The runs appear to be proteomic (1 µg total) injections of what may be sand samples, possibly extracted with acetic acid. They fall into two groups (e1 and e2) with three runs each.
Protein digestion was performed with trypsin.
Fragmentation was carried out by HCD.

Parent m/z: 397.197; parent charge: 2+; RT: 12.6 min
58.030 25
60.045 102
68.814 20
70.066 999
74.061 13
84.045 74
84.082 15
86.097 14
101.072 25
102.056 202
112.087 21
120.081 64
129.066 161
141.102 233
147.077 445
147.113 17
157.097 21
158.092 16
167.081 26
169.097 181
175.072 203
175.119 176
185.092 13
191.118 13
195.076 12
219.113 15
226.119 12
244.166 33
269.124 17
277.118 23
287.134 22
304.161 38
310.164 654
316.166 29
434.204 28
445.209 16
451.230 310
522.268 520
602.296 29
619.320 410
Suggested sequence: SSPAFER (almost certain, 99%)
Calculated monoisotopic mass: 792.3766 Da | Bond coverage: 5 of 6 | Measured neutral mass: 792.379 Da | Termini: one end was not made by the enzyme | Residues whose order the peaks leave open: none
Interpreted peaks: 175.119 y1, 304.161 y2, 451.230 y3, 522.268 y4, 619.320 y5, 310.164 y5++, 175.072 b2, 158.092 y1-NH3, 287.134 y2-NH3, 434.204 y3-NH3, 602.296 y5-NH3, 60.045 a1, 147.077 a2, 141.102 internal PA-CO, 157.097 internal SP-CO, 167.081 internal SP-H2O, 169.097 internal PA, 185.092 internal SP, 191.118 internal AF-CO, 219.113 internal AF, 277.118 internal FE, 316.166 internal PAF, 445.209 internal PAFE, 70.066 imm(P), 84.045 imm(E-H2O), 102.056 imm(E), 112.087 imm(R-NH3), 120.081 imm(F)